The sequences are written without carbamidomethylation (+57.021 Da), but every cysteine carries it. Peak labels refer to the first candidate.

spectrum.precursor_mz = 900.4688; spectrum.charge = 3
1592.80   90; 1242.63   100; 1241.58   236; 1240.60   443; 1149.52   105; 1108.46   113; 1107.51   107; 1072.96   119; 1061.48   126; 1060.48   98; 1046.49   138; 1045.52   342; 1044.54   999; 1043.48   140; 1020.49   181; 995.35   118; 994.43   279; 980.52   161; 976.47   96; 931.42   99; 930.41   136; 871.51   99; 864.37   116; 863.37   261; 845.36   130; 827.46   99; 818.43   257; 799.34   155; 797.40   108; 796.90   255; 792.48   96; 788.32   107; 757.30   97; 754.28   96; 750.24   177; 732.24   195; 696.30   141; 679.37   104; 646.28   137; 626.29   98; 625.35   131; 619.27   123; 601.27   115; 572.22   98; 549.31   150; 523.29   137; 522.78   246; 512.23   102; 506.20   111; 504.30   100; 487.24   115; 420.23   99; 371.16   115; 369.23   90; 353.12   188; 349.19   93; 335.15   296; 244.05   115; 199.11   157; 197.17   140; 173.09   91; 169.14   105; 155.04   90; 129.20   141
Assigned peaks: 349.19 y3, 420.23 y4, 646.28 y6, 818.43 y8, 1044.54 y10, 522.78 y10^2+, 1240.60 y12, 1592.80 y16, 796.90 y16^2+, 506.20 b4, 619.27 b5, 750.24 b6, 863.37 b7, 994.43 b8, 1107.51 b9, 930.41 y9-NH3, 601.27 b5-H2O, 732.24 b6-H2O, 845.36 b7-H2O, 976.47 b8-H2O, 864.37 b7 isotope, 931.42 y9-NH3 isotope, 995.35 b8 isotope, 1045.52 y10 isotope
Match: M[Oxidation]DDKLMLMIPGPTPVPETALLAMAK
Match probability: 0.99
Chemical formula: C119H203N27O35S4
Error: +1.0 ppm
Share of listed intensity explained: 50%
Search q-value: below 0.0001
Species: Trichodesmium erythraeum

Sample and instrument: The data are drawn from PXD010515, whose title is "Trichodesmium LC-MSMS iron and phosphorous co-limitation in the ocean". The sample was obtained from Trichodesmium erythraeum IMS101. The sample: strain: IMS101. The protein sample was treated with trypsin for digestion. These spectra were measured on Orbitrap Fusion. Fragment tolerance: 0.5 m/z.